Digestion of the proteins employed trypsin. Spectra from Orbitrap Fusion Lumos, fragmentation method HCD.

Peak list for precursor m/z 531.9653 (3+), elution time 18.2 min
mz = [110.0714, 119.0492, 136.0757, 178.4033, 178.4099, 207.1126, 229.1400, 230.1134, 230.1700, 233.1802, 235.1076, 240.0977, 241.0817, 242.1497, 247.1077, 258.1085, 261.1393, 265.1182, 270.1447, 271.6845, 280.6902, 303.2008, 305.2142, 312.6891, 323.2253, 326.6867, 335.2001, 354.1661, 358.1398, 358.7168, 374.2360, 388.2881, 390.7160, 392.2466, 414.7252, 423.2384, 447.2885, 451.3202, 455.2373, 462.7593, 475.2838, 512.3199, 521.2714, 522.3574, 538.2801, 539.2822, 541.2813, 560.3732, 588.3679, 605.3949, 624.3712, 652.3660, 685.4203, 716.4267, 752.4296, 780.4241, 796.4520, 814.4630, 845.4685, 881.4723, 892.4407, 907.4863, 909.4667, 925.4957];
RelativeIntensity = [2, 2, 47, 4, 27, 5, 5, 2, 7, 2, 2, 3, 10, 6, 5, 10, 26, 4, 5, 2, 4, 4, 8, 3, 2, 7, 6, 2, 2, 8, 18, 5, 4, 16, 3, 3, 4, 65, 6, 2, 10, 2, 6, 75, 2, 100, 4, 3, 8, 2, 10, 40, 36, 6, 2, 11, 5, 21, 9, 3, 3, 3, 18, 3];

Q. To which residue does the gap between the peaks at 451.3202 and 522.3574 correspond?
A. Subtraction gives 71.0372, which matches the residue mass of alanine (A) (71.0371).

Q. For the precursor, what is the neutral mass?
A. It comes to 1592.874 Da, via (m/z − 1.00728) × 3.

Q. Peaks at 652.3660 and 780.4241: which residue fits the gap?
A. The spacing of 128.0581 matches glutamine (Q), whose residue mass is 128.0586.

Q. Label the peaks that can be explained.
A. 451.3202 [y1 +K(tmtpro)]; 522.3574 [y2 +A]; 685.4203 [y3 +Y]; 814.4630 [y4 +E]; 392.2466 [b1 +(tmtpro)-S]; 539.2822 [b2 +M(ox)]; 652.3660 [b3 +L]; 780.4241 [b4 +Q]; 909.4667 [b5 +E]; 796.4520 [y4-H2O]; 925.4957 [y5-NH3]; 462.7593 [y5-H2O²⁺]; 475.2838 [b2-CH4SO]; 521.2714 [b2-H2O]; 588.3679 [b3-CH4SO]; 716.4267 [b4-CH4SO]; 845.4685 [b5-CH4SO]; 892.4407 [b5-NH3]; 624.3712 [a3]; 752.4296 [a4]; 881.4723 [a5]; 207.1126 [int(YA-CO)]; 230.1134 [int(QE-CO)]; 235.1076 [int(YA)]; 240.0977 [int(QE-H2O)]; 242.1497 [int(LQ)]; 258.1085 [int(QE)]; 136.0757 [immonium Y]; 305.2142 [cleaved tag]

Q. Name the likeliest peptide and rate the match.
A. (tmtpro)-SM(ox)LQEYAK(tmtpro) (confident)